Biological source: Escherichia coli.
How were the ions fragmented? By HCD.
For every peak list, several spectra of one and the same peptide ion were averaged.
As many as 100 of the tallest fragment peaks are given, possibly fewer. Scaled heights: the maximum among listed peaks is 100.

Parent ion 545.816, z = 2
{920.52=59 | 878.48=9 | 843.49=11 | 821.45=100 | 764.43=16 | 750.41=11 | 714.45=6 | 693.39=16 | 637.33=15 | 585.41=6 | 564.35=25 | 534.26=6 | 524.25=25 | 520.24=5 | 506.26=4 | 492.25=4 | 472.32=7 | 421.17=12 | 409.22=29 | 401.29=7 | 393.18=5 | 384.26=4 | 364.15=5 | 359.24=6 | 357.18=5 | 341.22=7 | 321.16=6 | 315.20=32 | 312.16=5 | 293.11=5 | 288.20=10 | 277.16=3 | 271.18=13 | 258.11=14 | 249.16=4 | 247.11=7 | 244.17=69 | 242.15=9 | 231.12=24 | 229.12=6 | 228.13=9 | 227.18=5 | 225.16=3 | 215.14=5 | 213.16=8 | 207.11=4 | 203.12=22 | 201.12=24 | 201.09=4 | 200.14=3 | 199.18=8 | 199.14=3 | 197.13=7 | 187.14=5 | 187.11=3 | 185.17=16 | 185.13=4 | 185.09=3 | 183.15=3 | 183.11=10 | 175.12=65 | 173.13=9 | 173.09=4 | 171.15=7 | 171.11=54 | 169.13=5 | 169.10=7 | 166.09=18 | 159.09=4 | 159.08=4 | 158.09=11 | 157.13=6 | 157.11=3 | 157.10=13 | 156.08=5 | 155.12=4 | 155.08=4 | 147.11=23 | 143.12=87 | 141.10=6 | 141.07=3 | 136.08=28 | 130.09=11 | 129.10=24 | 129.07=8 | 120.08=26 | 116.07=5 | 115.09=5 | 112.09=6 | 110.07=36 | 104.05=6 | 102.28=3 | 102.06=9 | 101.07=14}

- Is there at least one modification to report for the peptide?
  None.

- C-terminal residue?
  Arginine (R)

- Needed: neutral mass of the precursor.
  The calculation (m/z − 1.00728) × 2 returns 1089.617 Da.

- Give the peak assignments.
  [(175.12, "y1+"), (288.20, "y2+"), (401.29, "y3+"), (564.35, "y4+"), (693.39, "y5+"), (764.43, "y6+"), (821.45, "y7+"), (920.52, "y8+"), (171.11, "b2+"), (157.11, "y1-H2O+"), (158.09, "y1-NH3+"), (271.18, "y2-NH3+"), (384.26, "y3-NH3+"), (143.12, "a2+"), (228.13, "VGA internal"), (258.11, "GAE internal"), (357.18, "VGAE internal"), (364.15, "AEY internal"), (421.17, "GAEY internal"), (102.06, "imm E"), (112.09, "imm R-NH3"), (136.08, "imm Y")]

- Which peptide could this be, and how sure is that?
  AVVGAEYILR
Posterior probability: 99%
Competing matches: nothing close